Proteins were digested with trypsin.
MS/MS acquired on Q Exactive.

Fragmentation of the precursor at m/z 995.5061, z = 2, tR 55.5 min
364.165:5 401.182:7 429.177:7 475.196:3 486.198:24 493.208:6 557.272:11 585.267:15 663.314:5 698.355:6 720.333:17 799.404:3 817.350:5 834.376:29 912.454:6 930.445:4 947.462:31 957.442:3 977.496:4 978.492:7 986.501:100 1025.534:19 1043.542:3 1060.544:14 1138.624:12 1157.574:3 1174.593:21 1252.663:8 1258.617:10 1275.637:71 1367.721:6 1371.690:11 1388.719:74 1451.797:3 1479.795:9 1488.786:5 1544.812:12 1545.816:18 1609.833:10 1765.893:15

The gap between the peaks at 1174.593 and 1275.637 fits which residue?
The residue matching the gap of 101.044 is threonine (T), residue mass 101.048.

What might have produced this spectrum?
QPGYGVITNIINGGIEC[+57.0215]GK
Posterior probability: 99%

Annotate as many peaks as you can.
ion	m/z
y3	364.165
b4-NH3	429.177
y4-H2O	475.196
b5-NH3	486.198
y4	493.208
b6-NH3	585.267
y6	663.314
b7-NH3	698.355
y7	720.333
b8-NH3	799.404
y8-NH3	817.350
y8	834.376
b9-H2O	912.454
y9	947.462
precursor-H2O^2	986.501
b10-H2O	1025.534
y10	1060.544
b11-H2O	1138.624
y11	1174.593
b12-H2O	1252.663
y12-NH3	1258.617
y12	1275.637
y13-NH3	1371.690
y13	1388.719
b15-H2O	1479.795
y15	1544.812
y15 M+1	1545.816
b16-NH3	1609.833